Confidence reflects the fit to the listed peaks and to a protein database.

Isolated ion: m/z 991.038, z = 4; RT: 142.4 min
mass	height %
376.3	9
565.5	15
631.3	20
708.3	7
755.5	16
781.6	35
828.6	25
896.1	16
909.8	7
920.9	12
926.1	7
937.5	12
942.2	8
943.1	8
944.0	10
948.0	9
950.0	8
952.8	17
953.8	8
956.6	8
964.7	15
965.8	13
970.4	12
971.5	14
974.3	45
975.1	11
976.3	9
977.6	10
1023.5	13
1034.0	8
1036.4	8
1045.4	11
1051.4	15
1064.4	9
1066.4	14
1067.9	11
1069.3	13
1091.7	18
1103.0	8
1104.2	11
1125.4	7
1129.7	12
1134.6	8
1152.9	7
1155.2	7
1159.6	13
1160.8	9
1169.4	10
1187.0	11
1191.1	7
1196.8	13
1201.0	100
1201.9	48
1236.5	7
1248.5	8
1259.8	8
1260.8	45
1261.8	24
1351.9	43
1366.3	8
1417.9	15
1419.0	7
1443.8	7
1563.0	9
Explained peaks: y1 = 376.3, y8^2 = 565.5, b13^2 = 781.6, b6 = 828.6, y16^2 = 974.3, y17^2 = 1023.5, y8 = 1129.7, b9 = 1159.6, b9 M+1 = 1160.8, b21^2 = 1187.0, y21^2 = 1201.0, b10 = 1260.8, b10 M+1 = 1261.8
Best candidate: (+229.16)-LTPSVTPAYTPGFPSGLVPNFSSGVEPNSLQTLK(+229.16)
Match probability: 90%
Modifications: a TMT 6/10/11-plex tag on the N-terminus and a TMT 6/10/11-plex tag on K34
Theoretical neutral mass: 3960.1290 Da
Share of listed intensity explained: 37%
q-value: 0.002
Protein's organism: Homo sapiens
Residues whose order the peaks leave open: L1-T6, P7-Y9, P11-F13, P14-L17, P19-F21, S22-E26, P27-L33

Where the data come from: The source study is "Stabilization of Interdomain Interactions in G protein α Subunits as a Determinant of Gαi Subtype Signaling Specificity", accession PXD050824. Organism(s): Homo sapiens. The proteins underwent trypsin digestion. Data were collected with CID fragmentation on Orbitrap Fusion. MS2 resolution: low (0.5 m/z tolerance).